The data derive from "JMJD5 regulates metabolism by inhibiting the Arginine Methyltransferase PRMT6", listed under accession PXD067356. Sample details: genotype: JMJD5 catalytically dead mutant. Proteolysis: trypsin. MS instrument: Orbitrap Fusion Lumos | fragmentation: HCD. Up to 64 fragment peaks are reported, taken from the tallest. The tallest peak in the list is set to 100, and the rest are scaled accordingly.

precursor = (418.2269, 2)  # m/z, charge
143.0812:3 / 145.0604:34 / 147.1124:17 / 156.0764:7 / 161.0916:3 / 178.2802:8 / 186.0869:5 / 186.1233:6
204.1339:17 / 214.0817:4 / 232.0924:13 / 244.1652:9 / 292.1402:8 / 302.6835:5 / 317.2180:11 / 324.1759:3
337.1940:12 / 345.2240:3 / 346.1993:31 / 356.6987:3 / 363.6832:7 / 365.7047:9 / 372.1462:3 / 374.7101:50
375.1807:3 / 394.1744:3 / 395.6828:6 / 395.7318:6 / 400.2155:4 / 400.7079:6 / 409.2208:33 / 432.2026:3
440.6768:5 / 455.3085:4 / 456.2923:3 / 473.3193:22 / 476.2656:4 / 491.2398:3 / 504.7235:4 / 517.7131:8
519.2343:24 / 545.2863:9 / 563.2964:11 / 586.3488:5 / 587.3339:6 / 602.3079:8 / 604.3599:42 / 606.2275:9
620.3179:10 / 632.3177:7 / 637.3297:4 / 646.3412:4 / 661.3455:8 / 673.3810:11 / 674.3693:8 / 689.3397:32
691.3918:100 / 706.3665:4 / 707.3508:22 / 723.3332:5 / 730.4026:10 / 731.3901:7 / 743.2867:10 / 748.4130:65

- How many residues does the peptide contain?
  Number of residues: 8.

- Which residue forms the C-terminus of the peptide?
  K, lysine.

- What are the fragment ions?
  y6 (691.3918) | y7 (748.4130) | y7++ (374.7101) | y5 (604.3599) | b2 (145.0604) | p-H2O++ (409.2208) | b7 (689.3397) | y6++ (346.1993) | b5 (519.2343) | y4 (473.3193) | y1 (147.1124) | y2 (204.1339) | b3 (232.0924) | y6-H2O++ (337.1940) | y3 (317.2180) | y6-H2O (673.3810) | y7-H2O (730.4026) | y7-H2O++ (365.7047) | y6-NH3 (674.3693) | a7 (661.3455) | b6 (632.3177) | y7-NH3 (731.3901) | y2-H2O (186.1233) | y5-NH3 (587.3339) | y5++ (302.6835) | b3-H2O (214.0817) | y4-H2O (455.3085) | y4-NH3 (456.2923) | internal-SMR (375.1807) | a5 (491.2398) | internal-GSMR (432.2026)

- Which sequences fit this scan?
  SGSMRLGK (prob. 99%)

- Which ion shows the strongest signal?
  The signal at m/z 691.3918 corresponds to y6, namely the last 6 residues (SMRLGK), charge 1+.

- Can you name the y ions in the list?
  y1, y2, y3, y4, y5, y6 and y7.

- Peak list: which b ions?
  b2, b3, b5, b6 and b7.

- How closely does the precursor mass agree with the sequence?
  Computed m/z 418.2264, giving +1.3 ppm error.